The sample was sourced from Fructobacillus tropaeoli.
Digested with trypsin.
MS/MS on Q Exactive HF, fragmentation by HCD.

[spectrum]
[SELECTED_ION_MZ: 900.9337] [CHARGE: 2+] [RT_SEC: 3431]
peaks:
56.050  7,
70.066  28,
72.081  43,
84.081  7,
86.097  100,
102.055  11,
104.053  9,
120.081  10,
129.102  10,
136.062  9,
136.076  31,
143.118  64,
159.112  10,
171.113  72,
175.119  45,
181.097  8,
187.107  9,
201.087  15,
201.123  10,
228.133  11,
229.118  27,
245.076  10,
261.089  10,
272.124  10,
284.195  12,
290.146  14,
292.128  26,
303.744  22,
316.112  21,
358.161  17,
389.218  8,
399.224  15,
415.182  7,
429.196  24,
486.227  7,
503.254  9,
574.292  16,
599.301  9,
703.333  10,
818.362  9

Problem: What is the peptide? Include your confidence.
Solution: AVLDEAEAALDEANVDR
Estimated confidence: secure, 99%

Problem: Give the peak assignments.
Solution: 175.119 = y1, 290.146 = y2, 389.218 = y3, 503.254 = y4, 574.292 = y5, 703.333 = y6, 818.362 = y7, 171.113 = b2, 284.195 = b3, 399.224 = b4, 599.301 = b6, 486.227 = y4-NH3, 143.118 = a2, 201.087 = internal EA, 201.123 = internal LD-CO, 229.118 = internal LD, 245.076 = internal DE, 272.124 = internal AEA, 316.112 = internal DEA, 358.161 = internal LDE, 429.196 = internal LDEA, 72.081 = immonium V, 86.097 = immonium L/I, 102.055 = immonium E